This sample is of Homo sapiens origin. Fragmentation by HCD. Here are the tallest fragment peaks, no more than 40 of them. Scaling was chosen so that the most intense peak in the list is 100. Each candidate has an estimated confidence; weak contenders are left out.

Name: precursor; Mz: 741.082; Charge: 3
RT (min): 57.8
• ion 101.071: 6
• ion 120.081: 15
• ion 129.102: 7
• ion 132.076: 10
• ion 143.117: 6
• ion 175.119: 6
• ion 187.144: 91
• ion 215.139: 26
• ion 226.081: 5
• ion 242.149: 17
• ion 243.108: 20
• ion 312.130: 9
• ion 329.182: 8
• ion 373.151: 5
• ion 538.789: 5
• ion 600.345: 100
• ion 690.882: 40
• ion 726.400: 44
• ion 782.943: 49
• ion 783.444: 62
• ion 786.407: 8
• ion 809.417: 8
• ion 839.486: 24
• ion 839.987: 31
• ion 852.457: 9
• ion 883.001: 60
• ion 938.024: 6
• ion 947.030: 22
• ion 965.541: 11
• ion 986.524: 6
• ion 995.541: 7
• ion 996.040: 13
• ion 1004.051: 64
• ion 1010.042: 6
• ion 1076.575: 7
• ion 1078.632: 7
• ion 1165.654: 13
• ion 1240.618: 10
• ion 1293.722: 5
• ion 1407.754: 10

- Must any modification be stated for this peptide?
  No, none.

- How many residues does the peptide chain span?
  Peptide length = 20 residues.

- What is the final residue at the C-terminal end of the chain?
  R, that is, arginine.

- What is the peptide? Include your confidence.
  1. TINQSLLAPLRLDADPSLQR [99%]

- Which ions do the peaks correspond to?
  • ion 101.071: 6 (immonium Q)
• ion 120.081: 15 (?)
• ion 129.102: 7 (?)
• ion 132.076: 10 (?)
• ion 143.117: 6 (?)
• ion 175.119: 6 (y1)
• ion 187.144: 91 (a2)
• ion 215.139: 26 (b2)
• ion 226.081: 5 (?)
• ion 242.149: 17 (int. LQ)
• ion 243.108: 20 (int. NQ)
• ion 312.130: 9 (?)
• ion 329.182: 8 (b3)
• ion 373.151: 5 (?)
• ion 538.789: 5 (?)
• ion 600.345: 100 (y5)
• ion 690.882: 40 (y12^2+)
• ion 726.400: 44 (y13^2+)
• ion 782.943: 49 (y14^2+)
• ion 783.444: 62 (y14^2+ 13C)
• ion 786.407: 8 (y7)
• ion 809.417: 8 (?)
• ion 839.486: 24 (y15^2+)
• ion 839.987: 31 (y15^2+ 13C)
• ion 852.457: 9 (?)
• ion 883.001: 60 (y16^2+)
• ion 938.024: 6 (y17-H2O^2+)
• ion 947.030: 22 (y17^2+)
• ion 965.541: 11 (?)
• ion 986.524: 6 (?)
• ion 995.541: 7 (y18-NH3^2+)
• ion 996.040: 13 (y18-NH3^2+ 13C)
• ion 1004.051: 64 (y18^2+)
• ion 1010.042: 6 (?)
• ion 1076.575: 7 (?)
• ion 1078.632: 7 (?)
• ion 1165.654: 13 (?)
• ion 1240.618: 10 (?)
• ion 1293.722: 5 (?)
• ion 1407.754: 10 (?)

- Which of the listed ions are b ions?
  b2 and b3.

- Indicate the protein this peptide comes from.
  Keratin, type II cytoskeletal 7 (KRT7, P08729), residues 67 to 86.

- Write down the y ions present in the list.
  y1, y5, y7, y12, y13, y14, y15, y16, y17 and y18.

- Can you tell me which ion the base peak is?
  m/z 600.345 is labelled y5, which refers to the last 5 residues (PSLQR), charge 1+.